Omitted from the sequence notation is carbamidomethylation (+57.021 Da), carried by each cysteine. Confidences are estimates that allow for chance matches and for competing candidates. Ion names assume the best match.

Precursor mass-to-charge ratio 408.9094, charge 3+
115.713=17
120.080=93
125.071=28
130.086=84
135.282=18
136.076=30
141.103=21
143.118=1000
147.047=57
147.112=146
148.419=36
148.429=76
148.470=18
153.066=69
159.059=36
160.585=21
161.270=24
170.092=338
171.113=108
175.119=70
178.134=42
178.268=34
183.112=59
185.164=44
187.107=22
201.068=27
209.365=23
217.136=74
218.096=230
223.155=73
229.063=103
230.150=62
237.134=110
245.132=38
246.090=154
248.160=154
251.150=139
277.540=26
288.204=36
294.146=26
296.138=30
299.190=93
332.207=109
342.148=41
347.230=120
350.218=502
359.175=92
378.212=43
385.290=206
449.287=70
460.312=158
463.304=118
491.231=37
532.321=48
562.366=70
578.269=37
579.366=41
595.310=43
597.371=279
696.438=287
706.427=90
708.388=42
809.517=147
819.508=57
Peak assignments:
  147.112 y1
  248.160 y2
  347.230 y3
  460.312 y4
  597.371 y5
  299.190 y5^2
  696.438 y6
  809.517 y7
  171.113 b2
  130.086 y1-NH3
  230.150 y2-H2O
  143.118 a2
  217.136 int. ML-CO
  218.096 int. NM-CO
  223.155 int. HL-CO
  237.134 int. VH
  245.132 int. ML
  246.090 int. NM
  251.150 int. HL
  350.218 int. LVH
  359.175 int. LNM
  449.287 int. VHLV
  463.304 int. LVHL
Likeliest peptide: GLNMLVHLVTK
Certainty: almost certain, 99%
Could also be: none found
PTMs: none; Precursor mass error: +0.3 ppm; Bonds covered: 8 of 10; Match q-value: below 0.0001; Measured neutral mass: 1223.706 Da; Order not shown by the fragments: G1-L2, N3-M4

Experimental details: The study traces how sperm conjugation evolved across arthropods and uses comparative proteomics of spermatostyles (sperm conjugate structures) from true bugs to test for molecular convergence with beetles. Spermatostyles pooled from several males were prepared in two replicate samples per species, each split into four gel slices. The sample: organism: Cuerna striata; material: spermatostyles (pooled from several males); extract: SDS-PAGE gel slice, in-gel tryptic digest; fraction: gel slice 2. Protease for the digest: trypsin. Instrument | Orbitrap Fusion Lumos.